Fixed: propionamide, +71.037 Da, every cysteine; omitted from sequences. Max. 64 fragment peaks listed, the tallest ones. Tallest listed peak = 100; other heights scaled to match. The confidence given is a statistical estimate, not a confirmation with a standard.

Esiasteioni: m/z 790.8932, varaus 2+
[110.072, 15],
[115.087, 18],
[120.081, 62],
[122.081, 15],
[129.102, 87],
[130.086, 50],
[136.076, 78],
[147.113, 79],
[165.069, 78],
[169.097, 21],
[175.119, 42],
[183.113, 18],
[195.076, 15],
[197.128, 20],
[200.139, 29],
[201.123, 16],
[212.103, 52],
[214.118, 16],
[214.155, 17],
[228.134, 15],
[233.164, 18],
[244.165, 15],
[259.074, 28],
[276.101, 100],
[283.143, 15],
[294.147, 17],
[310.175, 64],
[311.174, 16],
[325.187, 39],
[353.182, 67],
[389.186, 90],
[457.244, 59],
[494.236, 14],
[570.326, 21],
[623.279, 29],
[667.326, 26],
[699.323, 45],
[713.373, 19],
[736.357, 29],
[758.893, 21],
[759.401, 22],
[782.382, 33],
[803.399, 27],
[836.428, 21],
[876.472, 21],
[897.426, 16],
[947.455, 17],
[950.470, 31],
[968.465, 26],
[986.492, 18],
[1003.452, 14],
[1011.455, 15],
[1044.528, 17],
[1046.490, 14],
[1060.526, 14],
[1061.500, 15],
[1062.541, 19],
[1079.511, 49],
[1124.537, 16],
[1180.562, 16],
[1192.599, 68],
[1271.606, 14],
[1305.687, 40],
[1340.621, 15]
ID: M(+15.99)QLLENHEIFYK - confident
Mods: oxidation on M1; Calculated mass: 1579.7705 Da; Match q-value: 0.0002; Measured neutral mass: 1579.772 Da; Order taken from the database: M1-Q2, H7-E8
Peak labels: {"y1": 147.113, "y2": 310.175, "y3": 457.244, "y4": 570.326, "y6": 836.428, "y7": 950.470, "y8": 1079.511, "y9": 1192.599, "y10": 1305.687, "b2": 276.101, "b3": 389.186, "b8": 1011.455, "b9": 1124.537, "b10": 1271.606, "y1-H2O": 129.102, "y1-NH3": 130.086, "y8-H2O": 1061.500, "b2-CH4SO": 212.103, "b2-NH3": 259.074, "b3-CH4SO": 325.187, "b8-CH4SO": 947.455, "precursor-CH4SO++": 758.893, "precursor-NH3++": 782.382, "internal LENH": 494.236, "imm H": 110.072, "imm F": 120.081, "imm Y": 136.076, "precursor-CH4SO++ iso1": 759.401}

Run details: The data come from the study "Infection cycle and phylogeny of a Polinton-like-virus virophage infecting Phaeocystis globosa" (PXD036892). Experimental condition: method: Q Exactive HF. Proteolytic enzyme: trypsin. Ions fragmented via HCD.